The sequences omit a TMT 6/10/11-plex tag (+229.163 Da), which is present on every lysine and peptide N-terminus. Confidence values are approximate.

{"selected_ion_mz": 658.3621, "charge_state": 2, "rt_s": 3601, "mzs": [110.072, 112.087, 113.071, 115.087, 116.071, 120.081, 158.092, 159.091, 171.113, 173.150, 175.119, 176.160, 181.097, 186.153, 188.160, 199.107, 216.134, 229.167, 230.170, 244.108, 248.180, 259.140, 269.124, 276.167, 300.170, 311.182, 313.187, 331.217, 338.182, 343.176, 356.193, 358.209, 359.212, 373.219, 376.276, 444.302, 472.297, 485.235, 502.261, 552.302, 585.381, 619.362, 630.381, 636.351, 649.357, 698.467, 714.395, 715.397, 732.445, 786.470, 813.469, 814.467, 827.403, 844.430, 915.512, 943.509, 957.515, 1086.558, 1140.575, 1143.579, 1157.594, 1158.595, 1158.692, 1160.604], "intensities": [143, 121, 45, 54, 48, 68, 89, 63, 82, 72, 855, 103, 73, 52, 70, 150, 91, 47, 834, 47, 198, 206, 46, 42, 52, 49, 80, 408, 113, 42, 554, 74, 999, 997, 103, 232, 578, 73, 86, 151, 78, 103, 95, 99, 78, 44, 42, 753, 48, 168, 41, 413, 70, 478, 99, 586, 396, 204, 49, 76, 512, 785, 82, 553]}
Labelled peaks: 175.119 y1 | 276.167 y2 | 373.219 y3 | 502.261 y4 | 844.430 y7 | 957.515 y8 | 359.212 b1 | 472.297 b2 | 715.397 b4 | 814.467 b5 | 943.509 b6 | 158.092 y1-NH3 | 259.140 y2-NH3 | 356.193 y3-NH3 | 485.235 y4-NH3 | 827.403 y7-NH3 | 331.217 a1 | 444.302 a2 | 630.381 a3 | 786.470 a5 | 915.512 a6 | 649.357 precursor-H2O^2 | 171.113 int(PT-CO) | 181.097 int(PT-H2O) | 199.107 int(PT) | 244.108 int(WG) | 300.170 int(IW) | 343.176 int(WGV) | 112.087 imm. R-NH3 | 159.091 imm. W | 230.170 whole tag
Candidate: EIWGVEPTR
Confidence: 99%
Molecular formula: C57[13C]4H95N14[15N]O17
Matched intensity: 69%
Backbone bonds with an ion: 7 of 8
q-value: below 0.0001
Source protein: Alpha-1,4 glucan phosphorylase (PYGM, B9A9U9)
Residues: 824-832
Protein's organism: Equus caballus
Measured neutral mass: 1314.710 Da

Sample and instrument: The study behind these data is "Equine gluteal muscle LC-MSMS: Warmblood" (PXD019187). The sample analysed here came from Equus caballus. Sample conditions: strain: Warmblood; material: gluteus medius muscle; mixed groups: myofibrillar myopathy and control horses in one TMT10 set; extract: RIPA buffer protein extract, tryptic peptides. Protease for the digest: trypsin. The instrument in this experiment was Q Exactive HF.